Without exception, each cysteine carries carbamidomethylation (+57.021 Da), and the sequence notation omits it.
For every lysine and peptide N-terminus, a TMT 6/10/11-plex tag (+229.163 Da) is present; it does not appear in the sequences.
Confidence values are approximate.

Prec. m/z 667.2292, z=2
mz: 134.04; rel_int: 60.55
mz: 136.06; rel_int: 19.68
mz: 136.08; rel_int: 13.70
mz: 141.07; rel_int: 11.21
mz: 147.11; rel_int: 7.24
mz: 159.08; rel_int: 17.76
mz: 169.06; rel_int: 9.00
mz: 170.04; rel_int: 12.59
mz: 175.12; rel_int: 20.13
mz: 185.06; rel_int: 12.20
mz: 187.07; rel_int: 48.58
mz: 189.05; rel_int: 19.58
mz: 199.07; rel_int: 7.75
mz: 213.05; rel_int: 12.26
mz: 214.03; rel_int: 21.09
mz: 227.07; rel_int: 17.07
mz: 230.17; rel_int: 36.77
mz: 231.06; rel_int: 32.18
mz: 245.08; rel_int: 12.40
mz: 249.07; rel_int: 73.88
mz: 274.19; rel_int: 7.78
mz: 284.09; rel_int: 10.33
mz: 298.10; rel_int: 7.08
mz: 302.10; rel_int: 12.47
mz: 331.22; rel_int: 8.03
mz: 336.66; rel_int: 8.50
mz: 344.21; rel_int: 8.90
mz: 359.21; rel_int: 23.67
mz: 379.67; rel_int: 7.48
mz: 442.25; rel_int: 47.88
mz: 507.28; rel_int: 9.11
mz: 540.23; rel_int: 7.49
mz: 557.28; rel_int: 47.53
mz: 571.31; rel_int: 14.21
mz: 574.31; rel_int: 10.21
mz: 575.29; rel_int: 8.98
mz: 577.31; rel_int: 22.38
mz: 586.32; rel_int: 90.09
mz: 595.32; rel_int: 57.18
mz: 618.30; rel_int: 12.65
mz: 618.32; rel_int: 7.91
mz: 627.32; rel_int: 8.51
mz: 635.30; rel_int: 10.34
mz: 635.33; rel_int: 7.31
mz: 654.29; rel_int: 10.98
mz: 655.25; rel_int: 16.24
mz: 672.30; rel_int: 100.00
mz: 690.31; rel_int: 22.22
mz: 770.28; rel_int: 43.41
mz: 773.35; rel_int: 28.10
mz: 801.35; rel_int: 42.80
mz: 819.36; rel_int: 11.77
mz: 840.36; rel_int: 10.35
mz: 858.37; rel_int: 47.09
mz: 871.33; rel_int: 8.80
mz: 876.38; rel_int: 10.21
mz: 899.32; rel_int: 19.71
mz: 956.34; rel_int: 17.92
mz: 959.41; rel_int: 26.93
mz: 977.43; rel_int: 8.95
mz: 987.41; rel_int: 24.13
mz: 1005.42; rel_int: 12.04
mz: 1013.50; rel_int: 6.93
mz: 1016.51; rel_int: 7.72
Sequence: ET(+79.97)DDEGEDD
Estimated confidence: 0.99
Modified residues: phosphorylation on T2; Chemical formula: C45[13C]4H74N10[15N]O30P; Calculated monoisotopic mass: 1332.4445 Da; Explained intensity: 56%; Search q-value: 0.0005; Protein match: Acidic leucine-rich nuclear phosphoprotein 32 family member B (ANP32B, Q92688); Residues the ladder does not order: none
Fragment assignments:
mz: 134.04; rel_int: 60.55; annotation: y1
mz: 136.06; rel_int: 19.68; annotation: none
mz: 136.08; rel_int: 13.70; annotation: none
mz: 141.07; rel_int: 11.21; annotation: none
mz: 147.11; rel_int: 7.24; annotation: none
mz: 159.08; rel_int: 17.76; annotation: int EG-CO
mz: 169.06; rel_int: 9.00; annotation: int EG-H2O
mz: 170.04; rel_int: 12.59; annotation: none
mz: 175.12; rel_int: 20.13; annotation: none
mz: 185.06; rel_int: 12.20; annotation: none
mz: 187.07; rel_int: 48.58; annotation: int EG
mz: 189.05; rel_int: 19.58; annotation: none
mz: 199.07; rel_int: 7.75; annotation: none
mz: 213.05; rel_int: 12.26; annotation: none
mz: 214.03; rel_int: 21.09; annotation: none
mz: 227.07; rel_int: 17.07; annotation: int DE-H2O
mz: 230.17; rel_int: 36.77; annotation: intact tag
mz: 231.06; rel_int: 32.18; annotation: y2-H2O
mz: 245.08; rel_int: 12.40; annotation: int DE
mz: 249.07; rel_int: 73.88; annotation: y2
mz: 274.19; rel_int: 7.78; annotation: none
mz: 284.09; rel_int: 10.33; annotation: int DEG-H2O
mz: 298.10; rel_int: 7.08; annotation: none
mz: 302.10; rel_int: 12.47; annotation: int DEG
mz: 331.22; rel_int: 8.03; annotation: a1
mz: 336.66; rel_int: 8.50; annotation: none
mz: 344.21; rel_int: 8.90; annotation: none
mz: 359.21; rel_int: 23.67; annotation: b1
mz: 379.67; rel_int: 7.48; annotation: none
mz: 442.25; rel_int: 47.88; annotation: b2-H3PO4
mz: 507.28; rel_int: 9.11; annotation: none
mz: 540.23; rel_int: 7.49; annotation: b2
mz: 557.28; rel_int: 47.53; annotation: b3-H3PO4
mz: 571.31; rel_int: 14.21; annotation: none
mz: 574.31; rel_int: 10.21; annotation: none
mz: 575.29; rel_int: 8.98; annotation: none
mz: 577.31; rel_int: 22.38; annotation: none
mz: 586.32; rel_int: 90.09; annotation: none
mz: 595.32; rel_int: 57.18; annotation: none
mz: 618.30; rel_int: 12.65; annotation: none
mz: 618.32; rel_int: 7.91; annotation: none
mz: 627.32; rel_int: 8.51; annotation: none
mz: 635.30; rel_int: 10.34; annotation: none
mz: 635.33; rel_int: 7.31; annotation: none
mz: 654.29; rel_int: 10.98; annotation: none
mz: 655.25; rel_int: 16.24; annotation: b3
mz: 672.30; rel_int: 100.00; annotation: b4-H3PO4
mz: 690.31; rel_int: 22.22; annotation: none
mz: 770.28; rel_int: 43.41; annotation: b4
mz: 773.35; rel_int: 28.10; annotation: none
mz: 801.35; rel_int: 42.80; annotation: b5-H3PO4
mz: 819.36; rel_int: 11.77; annotation: none
mz: 840.36; rel_int: 10.35; annotation: none
mz: 858.37; rel_int: 47.09; annotation: b6-H3PO4
mz: 871.33; rel_int: 8.80; annotation: a5
mz: 876.38; rel_int: 10.21; annotation: none
mz: 899.32; rel_int: 19.71; annotation: b5
mz: 956.34; rel_int: 17.92; annotation: b6
mz: 959.41; rel_int: 26.93; annotation: none
mz: 977.43; rel_int: 8.95; annotation: none
mz: 987.41; rel_int: 24.13; annotation: b7-H3PO4
mz: 1005.42; rel_int: 12.04; annotation: none
mz: 1013.50; rel_int: 6.93; annotation: none
mz: 1016.51; rel_int: 7.72; annotation: none

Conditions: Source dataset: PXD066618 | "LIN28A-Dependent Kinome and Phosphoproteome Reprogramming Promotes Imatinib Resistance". The analysed material came from Homo sapiens. The sample: material: cells; medium: IMDM with GlutaMAX and 10% fetal bovine serum; extract: pSer/pThr phosphopeptides (Ti4+-IMAC). Proteins were digested with trypsin. MS/MS on Q Exactive Plus, fragmentation by HCD.